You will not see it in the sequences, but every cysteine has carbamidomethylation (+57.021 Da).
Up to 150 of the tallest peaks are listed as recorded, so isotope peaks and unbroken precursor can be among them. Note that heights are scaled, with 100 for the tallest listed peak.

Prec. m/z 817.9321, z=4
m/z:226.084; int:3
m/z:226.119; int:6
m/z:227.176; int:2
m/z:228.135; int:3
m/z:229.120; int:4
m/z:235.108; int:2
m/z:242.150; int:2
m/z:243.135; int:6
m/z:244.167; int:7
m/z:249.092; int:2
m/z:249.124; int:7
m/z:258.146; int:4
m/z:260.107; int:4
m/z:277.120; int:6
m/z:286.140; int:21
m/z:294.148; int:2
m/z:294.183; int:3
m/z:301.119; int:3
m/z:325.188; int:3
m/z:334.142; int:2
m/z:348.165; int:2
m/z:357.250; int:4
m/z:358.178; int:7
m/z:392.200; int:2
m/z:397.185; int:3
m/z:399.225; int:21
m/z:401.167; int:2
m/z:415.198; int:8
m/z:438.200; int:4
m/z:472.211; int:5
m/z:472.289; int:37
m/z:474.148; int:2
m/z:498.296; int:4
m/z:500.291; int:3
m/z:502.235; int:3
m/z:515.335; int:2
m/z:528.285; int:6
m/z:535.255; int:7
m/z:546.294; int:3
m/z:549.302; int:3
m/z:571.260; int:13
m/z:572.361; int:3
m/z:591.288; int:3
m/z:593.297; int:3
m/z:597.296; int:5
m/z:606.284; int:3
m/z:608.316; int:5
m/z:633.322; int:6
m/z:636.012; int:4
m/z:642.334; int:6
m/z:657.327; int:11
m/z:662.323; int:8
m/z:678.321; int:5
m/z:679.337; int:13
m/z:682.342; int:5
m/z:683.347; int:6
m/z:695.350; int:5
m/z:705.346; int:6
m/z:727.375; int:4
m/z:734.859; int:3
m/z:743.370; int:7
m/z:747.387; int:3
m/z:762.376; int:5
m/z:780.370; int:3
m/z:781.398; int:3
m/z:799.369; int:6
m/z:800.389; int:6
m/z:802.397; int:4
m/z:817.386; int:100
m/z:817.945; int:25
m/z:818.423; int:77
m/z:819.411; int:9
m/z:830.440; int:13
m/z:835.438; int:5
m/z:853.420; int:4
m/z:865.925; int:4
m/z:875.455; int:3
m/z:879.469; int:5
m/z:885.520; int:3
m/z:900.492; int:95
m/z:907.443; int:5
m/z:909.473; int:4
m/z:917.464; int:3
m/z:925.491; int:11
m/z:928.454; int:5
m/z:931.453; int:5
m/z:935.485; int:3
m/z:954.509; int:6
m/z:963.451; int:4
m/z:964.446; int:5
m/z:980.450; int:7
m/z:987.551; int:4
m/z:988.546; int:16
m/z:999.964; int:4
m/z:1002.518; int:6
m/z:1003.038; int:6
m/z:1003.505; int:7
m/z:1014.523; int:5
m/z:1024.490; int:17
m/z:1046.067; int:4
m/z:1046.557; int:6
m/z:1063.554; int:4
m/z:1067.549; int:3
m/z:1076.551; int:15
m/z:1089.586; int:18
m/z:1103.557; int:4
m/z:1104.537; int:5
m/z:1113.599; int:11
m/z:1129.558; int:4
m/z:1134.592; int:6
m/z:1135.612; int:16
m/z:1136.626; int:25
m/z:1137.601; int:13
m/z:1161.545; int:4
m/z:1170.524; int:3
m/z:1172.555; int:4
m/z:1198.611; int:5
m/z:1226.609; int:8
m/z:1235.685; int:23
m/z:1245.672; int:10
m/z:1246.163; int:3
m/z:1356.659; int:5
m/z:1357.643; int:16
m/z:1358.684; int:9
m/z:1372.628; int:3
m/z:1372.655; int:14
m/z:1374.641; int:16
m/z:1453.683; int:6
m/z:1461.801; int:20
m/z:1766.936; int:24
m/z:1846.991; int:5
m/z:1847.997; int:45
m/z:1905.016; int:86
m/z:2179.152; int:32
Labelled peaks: internal-GAI (242.150) | a2 (249.124) | internal-GLS (258.146) | b2 (277.120) | b3-H2O (358.178) | internal-PTIS (399.225) | b4-H2O (415.198) | y4-NH3 (502.235) | b5-H2O (528.285) | b5 (546.294) | b6 (633.322) | b7-H2O (762.376) | y23 3+ (830.440) | y24 3+ (879.469) | y19 2+ (1046.067) | y20 2+ (1089.586) | y21-NH3 2+ (1137.601) | y16 (1847.997) | y17 (1905.016)
Peptide: EFVGLSFPTISSVGPNGAIIHYRPLPETNR
Confidence in the match: toss-up, 60%
Not ruled out: anything else [toss-up, 40%]
Neutral mass: 3267.699 Da

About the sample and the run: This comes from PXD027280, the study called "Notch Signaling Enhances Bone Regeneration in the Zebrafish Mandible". Organism: Danio rerio. Conditions of this sample: material: regenerating mandible tissue. The digestion used trypsin. Spectra from Q Exactive HF. The peak lists were processed by MaxQuant, which moves fragments of known charge to their 1+ m/z.